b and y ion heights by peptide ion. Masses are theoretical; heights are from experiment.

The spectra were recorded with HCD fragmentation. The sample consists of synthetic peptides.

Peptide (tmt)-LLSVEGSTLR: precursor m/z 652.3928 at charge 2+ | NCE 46
175.119;999 "y1"
288.203;160 "y2"
343.254;749 "b1"
389.251;80 "y3"
456.338;430 "b2"
476.283;40 "y4"
533.304;470 "y5"
543.370;729 "b3"
642.439;350 "b4"
662.347;70 "y6"
761.415;60 "y7"
771.481;230 "b5"
828.503;190 "b6"
848.447;150 "y8"
915.535;100 "b7"
961.531;160 "y9"
1016.583;10 "b8"

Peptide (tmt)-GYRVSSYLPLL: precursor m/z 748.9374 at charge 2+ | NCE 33
132.102;30 "y1"
245.186;180 "y2"
287.192;20 "b1"
342.239;829 "y3"
396.732;20 "b5^2"
440.248;50 "b6^2"
455.323;60 "y4"
521.780;270 "b7^2"
578.322;999 "b8^2"
606.356;20 "b3"
626.848;779 "b9^2"
683.390;779 "b10^2"
705.418;20 "y6"
792.450;20 "y7"
879.489;20 "b6"
1042.552;160 "b7"
1155.636;639 "b8"
1365.773;10 "b10"

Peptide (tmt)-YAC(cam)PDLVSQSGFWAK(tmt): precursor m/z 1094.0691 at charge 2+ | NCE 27
376.276;999 "y1"
393.234;500 "b1"
447.313;500 "y2"
464.271;500 "b2"
624.301;999 "b3"
836.381;999 "b5"
1048.533;500 "b7"
1139.605;500 "y8"

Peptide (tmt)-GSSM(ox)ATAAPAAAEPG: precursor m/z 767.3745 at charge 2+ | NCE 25
173.092;999 "y2"
302.135;40 "y3"
608.291;10 "b4"
612.299;60 "y7"
679.328;10 "b5"
683.336;10 "y8"
780.376;40 "b6"
851.413;130 "b7"
922.450;719 "b8"
1090.540;50 "b10"
1161.577;50 "b11"
1232.614;80 "b12"
1361.657;490 "b13"

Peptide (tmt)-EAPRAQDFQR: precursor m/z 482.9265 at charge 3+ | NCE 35
175.119;420 "y1"
303.178;40 "y2"
342.206;160 "b4^2"
359.213;170 "b1"
377.724;30 "b5^2"
430.250;380 "b2"
441.753;70 "b6^2"
450.246;490 "y3"
499.267;999 "b7^2"
509.265;40 "y8^2"
544.783;150 "y9^2"
565.273;130 "y4"
572.801;140 "b8^2"
636.830;120 "b9^2"
693.331;60 "y5"
764.369;90 "y6"

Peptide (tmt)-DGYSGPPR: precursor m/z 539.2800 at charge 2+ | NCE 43
175.119;170 "y1"
272.172;40 "y2"
345.197;240 "b1"
369.224;90 "y3"
402.219;120 "b2"
426.246;90 "y4"
513.278;50 "y5"
565.282;150 "b3"
652.314;190 "b4"
676.341;20 "y6"
709.335;999 "b5"
733.363;669 "y7"
806.388;40 "b6"

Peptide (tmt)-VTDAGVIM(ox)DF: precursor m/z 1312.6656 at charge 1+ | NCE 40
166.086;10 "y1"
281.113;20 "y2"
329.239;380 "b1"
430.286;140 "b2"
545.313;999 "b3"
616.350;300 "b4"
673.372;749 "b5"
772.440;180 "b6"
885.524;30 "b7"

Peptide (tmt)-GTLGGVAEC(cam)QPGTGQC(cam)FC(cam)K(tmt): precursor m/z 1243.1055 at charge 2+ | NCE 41
287.192;340 "b1"
376.276;350 "y1"
388.239;759 "b2"
501.323;440 "b3"
536.306;360 "y2"
558.345;529 "b4"
615.366;999 "b5"
683.375;280 "y3"
714.435;599 "b6"
785.472;450 "b7"
843.405;250 "y4"
914.514;310 "b8"
1028.485;180 "y6"
1074.545;140 "b9"
1202.604;90 "b10"
1283.607;220 "y9"

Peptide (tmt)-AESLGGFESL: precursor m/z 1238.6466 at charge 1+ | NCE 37
132.102;10 "y1"
301.207;470 "b1"
430.250;859 "b2"
517.282;999 "b3"
630.366;350 "b4"
687.387;390 "b5"
744.409;509 "b6"
891.477;200 "b7"
1020.520;180 "b8"
1107.552;70 "b9"

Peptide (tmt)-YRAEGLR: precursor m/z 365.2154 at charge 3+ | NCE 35
175.119;999 "y1"
275.171;110 "b2^2"
288.203;260 "y2"
310.690;20 "b3^2"
345.224;310 "y3"
351.206;50 "y6^2"
375.211;150 "b4^2"
393.234;110 "b1"
403.722;210 "b5^2"
460.264;70 "b6^2"
474.267;160 "y4"
545.304;190 "y5"
806.436;20 "b5"